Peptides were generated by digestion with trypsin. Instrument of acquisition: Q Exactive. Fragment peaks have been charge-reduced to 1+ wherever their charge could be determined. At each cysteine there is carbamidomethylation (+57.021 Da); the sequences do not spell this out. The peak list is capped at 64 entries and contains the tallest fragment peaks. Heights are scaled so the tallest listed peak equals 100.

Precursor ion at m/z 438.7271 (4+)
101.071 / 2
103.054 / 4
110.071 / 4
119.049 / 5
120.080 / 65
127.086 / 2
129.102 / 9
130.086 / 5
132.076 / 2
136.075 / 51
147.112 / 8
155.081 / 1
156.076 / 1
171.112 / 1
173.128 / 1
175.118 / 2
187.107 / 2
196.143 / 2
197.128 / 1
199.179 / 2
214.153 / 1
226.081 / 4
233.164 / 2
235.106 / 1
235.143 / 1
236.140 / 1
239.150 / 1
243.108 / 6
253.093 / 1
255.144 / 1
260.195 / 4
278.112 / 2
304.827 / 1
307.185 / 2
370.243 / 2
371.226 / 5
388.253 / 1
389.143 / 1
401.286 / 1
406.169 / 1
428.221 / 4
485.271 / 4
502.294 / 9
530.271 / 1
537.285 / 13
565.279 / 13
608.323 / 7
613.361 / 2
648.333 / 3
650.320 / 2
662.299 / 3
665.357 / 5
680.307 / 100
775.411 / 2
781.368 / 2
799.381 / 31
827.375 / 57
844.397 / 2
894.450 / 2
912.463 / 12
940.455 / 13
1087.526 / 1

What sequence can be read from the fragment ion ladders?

Charge 4+ and m/z 438.7271 put the neutral mass of the precursor at 1750.879 Da.

y ions read from the C-terminal end; the starting point is water plus a proton (19.018):
y1 147.112: +128.094 = K
y2 260.195: +113.083 = L/I
y3 388.253: +128.058 = Q
y4 502.294: +114.041 = N
y5 665.357: +163.063 = Y
Intact peptide (MH+) less the final y ion: 1086.53 = a stretch of undetermined residues

b series, N-terminal end first, starting from the mass of a proton (1.007):
b? 428.221: +427.214 = a stretch of undetermined residues
b? 565.279: +137.058 = H
b? 680.307: +115.028 = D
b? 827.375: +147.068 = F
b? 940.455: +113.080 = L/I
b? 1087.526: +147.071 = F

What the steps support is [427.214 Da]HDFLFYNQLK; they leave the rest open. Mass does not tell L from I, so L stands for either.

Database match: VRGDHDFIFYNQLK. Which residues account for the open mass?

The gap of 427.214 is VRGD, calculated 427.218.
Whole peptide: calculated 1750.879 Da, measured 1750.879.

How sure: 99%
Ion assignments: 101.071 immonium Q, 110.071 immonium H, 120.080 b2-NH3++, 129.102 y1-H2O+, 130.086 y1-NH3+, 136.075 immonium Y, 147.112 y1+, 239.150 b2-NH3+, 243.108 int. NQ, 253.093 int. DH, 260.195 y2+, 278.112 int. YN, 370.243 y3-H2O+, 371.226 y3-NH3+, 388.253 y3+, 406.169 int. YNQ, 428.221 b4+, 485.271 y4-NH3+, 502.294 y4+, 537.285 a5+, 565.279 b5+, 648.333 y5-NH3+, 662.299 b6-H2O+, 665.357 y5+, 680.307 b6+, 799.381 a7+, 827.375 b7+, 912.463 a8+, 940.455 b8+, 1087.526 b9+